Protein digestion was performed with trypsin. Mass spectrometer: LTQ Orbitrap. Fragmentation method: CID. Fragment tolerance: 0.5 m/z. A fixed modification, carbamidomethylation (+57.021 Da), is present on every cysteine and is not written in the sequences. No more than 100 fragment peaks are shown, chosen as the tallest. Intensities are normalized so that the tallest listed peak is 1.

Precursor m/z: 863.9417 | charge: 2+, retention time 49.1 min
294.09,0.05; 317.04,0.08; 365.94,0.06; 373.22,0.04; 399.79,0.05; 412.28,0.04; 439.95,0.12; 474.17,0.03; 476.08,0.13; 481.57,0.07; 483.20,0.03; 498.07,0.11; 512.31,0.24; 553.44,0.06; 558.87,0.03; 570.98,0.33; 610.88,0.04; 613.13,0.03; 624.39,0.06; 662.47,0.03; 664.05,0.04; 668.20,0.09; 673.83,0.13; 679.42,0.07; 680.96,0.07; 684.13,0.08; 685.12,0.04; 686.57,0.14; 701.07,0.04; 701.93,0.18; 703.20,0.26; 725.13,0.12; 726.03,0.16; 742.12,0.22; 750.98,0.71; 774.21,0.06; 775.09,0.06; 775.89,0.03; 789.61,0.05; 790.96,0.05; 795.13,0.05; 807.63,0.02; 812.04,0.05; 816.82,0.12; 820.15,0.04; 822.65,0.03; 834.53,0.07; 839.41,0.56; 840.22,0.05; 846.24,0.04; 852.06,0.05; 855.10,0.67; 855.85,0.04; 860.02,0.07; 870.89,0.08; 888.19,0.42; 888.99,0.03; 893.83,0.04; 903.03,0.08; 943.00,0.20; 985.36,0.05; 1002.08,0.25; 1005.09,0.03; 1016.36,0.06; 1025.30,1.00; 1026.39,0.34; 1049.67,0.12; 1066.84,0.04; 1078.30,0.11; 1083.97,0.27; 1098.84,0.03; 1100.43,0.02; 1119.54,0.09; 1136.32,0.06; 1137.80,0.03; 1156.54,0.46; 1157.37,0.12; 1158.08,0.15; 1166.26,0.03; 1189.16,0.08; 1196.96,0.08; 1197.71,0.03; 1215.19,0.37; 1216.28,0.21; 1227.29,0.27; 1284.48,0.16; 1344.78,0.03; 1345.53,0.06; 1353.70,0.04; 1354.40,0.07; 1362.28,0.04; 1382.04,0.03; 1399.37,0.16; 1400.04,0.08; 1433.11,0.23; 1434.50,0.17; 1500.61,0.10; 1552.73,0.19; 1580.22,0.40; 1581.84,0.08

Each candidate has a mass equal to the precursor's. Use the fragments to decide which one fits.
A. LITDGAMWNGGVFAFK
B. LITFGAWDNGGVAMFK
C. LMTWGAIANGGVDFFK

LITDGAMWNGGVFAFK, choice A.

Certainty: secure
Assigned peaks: 294.09: y2, 570.98: b6, 668.20: y6, 684.13: b7-H2O, 685.12: b7-H2O iso1, 701.93: b7, 725.13: y7, 750.98: y14 2+, 839.41: y8, 840.22: y8 iso1, 855.10: parent-H2O 2+, 888.19: b8, 985.36: b9-NH3, 1002.08: b9, 1025.30: y9, 1026.39: y9 iso1, 1156.54: y10, 1157.37: y10 iso1, 1215.19: b12, 1216.28: b12 iso1, 1227.29: y11, 1284.48: y12, 1345.53: b13-NH3, 1362.28: b13, 1399.37: y13, 1500.61: y14